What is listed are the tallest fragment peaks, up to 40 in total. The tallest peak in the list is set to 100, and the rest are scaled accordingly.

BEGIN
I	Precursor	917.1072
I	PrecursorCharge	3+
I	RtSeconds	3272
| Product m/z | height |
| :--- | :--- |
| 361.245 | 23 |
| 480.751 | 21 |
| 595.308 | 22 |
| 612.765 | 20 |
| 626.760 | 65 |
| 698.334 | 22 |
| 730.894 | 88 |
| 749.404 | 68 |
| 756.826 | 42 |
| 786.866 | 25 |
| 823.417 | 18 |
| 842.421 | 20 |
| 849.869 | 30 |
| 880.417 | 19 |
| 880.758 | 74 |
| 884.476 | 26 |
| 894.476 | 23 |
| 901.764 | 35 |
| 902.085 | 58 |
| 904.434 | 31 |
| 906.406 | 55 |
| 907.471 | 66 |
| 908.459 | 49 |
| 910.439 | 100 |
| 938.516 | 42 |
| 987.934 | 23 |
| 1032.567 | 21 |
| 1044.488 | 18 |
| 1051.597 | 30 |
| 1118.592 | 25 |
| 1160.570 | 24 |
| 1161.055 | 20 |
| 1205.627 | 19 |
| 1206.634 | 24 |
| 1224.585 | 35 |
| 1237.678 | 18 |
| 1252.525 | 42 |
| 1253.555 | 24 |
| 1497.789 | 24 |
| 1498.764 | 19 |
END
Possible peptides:
- MAAAEHC[Carbamidomethyl]HSSGLPYWLYLTAETLK (prob. 90%)
Modified residues: carbamidomethylation on C7 | Molecular formula: C124H185N31O36S2 | Calculated monoisotopic mass: 2748.3040 Da | Intensity explained: 34% | Cleavages seen: 7 of 23 | Neutral mass: 2748.300 Da | Order not shown by the fragments: M1-L12, P13-Y14, T19-E21, T22-K24
Peak identities:
361.245	y3
938.516	y8
1051.597	y9
1237.678	y10
1497.789	y12
749.404	y12 2+
1252.525	b12
626.760	b12 2+
756.826	b14 2+
849.869	b15 2+
906.406	b16 2+
987.934	b17 2+
1044.488	b18 2+

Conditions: Experimental condition: run type: standard. Fragmented using HCD. No biological sample was used; the peptides were synthesised.